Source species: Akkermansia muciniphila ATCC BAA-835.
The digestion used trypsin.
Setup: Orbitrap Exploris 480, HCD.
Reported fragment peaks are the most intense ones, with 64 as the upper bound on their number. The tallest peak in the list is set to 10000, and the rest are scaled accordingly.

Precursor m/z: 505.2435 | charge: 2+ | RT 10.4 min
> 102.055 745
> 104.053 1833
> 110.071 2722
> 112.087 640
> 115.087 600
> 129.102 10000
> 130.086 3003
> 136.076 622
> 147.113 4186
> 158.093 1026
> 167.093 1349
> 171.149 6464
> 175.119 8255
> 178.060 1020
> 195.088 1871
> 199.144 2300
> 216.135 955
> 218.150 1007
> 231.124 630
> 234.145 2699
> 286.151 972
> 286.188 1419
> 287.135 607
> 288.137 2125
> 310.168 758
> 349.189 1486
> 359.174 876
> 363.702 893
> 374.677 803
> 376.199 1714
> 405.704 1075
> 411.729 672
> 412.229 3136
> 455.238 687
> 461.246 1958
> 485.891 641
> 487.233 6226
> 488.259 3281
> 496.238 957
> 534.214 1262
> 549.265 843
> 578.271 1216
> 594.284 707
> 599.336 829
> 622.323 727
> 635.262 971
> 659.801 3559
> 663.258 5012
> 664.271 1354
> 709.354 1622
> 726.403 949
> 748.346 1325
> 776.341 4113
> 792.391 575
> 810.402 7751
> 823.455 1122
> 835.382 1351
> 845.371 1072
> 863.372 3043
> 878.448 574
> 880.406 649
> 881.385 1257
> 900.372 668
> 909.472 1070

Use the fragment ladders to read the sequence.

The precursor at m/z 505.2435 with charge 2+ has a neutral mass of 1008.472 Da.

y-ion series, C-terminus onward, starting at 19.018 (water plus a proton):
y1 147.113: +128.095 = K
y2 234.145: +87.032 = S
y? 878.448: +644.303 = a stretch that the mass alone does not identify
From the last y ion to the intact peptide (MH+): 131.03 = M

Stepping through the b ions from the N-terminus, beginning from a proton (1.007):
b? 534.214: +533.207 = a stretch that the mass alone does not identify
b? 663.258: +129.044 = E
b? 776.341: +113.083 = L/I
b? 863.372: +87.031 = S
Going from the last b ion to the whole peptide (MH+ minus water): 128.10 = K

The complement of y 878.448 lies 402.18 from b 534.214: a stretch that the mass alone does not identify

Partial sequence: M<402.18>ELSK. Read L as L or I.

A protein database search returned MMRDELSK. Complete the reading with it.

402.18 = MRD (calculated 402.169)
The peptide's calculated mass is 1008.473 Da.

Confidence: very strong
Fragment matches:
mz,ion
129.102,y1-H2O
663.258,b5
147.113,y1
776.341,b6
863.372,b7
130.086,y1-NH3
234.145,y2
104.053,imm M
835.382,a7
748.346,a6
534.214,b4
845.371,b7-H2O
635.262,a5
496.238,precursor-H2O^2
216.135,y2-H2O
102.055,imm E
112.087,imm R-NH3
878.448,y7